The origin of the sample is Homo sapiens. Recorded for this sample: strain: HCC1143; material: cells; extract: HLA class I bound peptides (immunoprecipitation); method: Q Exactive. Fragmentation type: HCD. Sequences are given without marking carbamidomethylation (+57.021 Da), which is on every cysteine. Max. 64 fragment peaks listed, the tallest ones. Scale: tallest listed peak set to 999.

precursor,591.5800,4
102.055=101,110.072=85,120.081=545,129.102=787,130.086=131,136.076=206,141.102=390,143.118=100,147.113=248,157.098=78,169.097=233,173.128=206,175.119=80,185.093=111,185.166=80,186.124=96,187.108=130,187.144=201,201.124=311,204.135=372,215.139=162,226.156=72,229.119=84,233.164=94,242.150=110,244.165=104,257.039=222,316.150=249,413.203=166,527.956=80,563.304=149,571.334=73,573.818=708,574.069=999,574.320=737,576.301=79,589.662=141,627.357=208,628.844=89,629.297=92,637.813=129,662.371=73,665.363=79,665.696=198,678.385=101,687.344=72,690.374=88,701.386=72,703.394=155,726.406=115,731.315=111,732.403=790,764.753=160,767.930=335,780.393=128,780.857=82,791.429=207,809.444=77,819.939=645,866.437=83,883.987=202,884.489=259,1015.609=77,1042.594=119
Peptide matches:
1. APSLDIKGPEVDVSGPKLNIEGK, 90%
Modifications: none | Chemical formula: C104H175N27O35 | Bonds covered: 14 of 22 | Protein match: Neuroblast differentiation-associated protein AHNAK (AHNAK, Q09666) | Location: 3324-3346 | Precursor neutral mass: 2362.291 Da | Residues whose order the peaks leave open: P9-E10, S14-E21
Marked peaks:
mz,ion
574.069,y22^4 M+1
732.403,y21^3
129.102,y1-18
574.320,y22^4 M+2
573.818,y22^4
819.939,y16^2
141.102,a2
204.135,y2
884.489,y17^2 M+1
316.150,y3-17
147.113,y1
169.097,b2
627.357,y18^3
791.429,y15^2
883.987,y17^2
665.696,y19^3
413.203,int. PSLD
764.753,y22^3
703.394,y20^3
589.662,y17^3
130.086,y1-17
187.108,y2-17
1042.594,y10
102.055,imm E
678.385,y13^2
186.124,y2-18
628.844,y12^2
527.956,y15^3
571.334,y11^2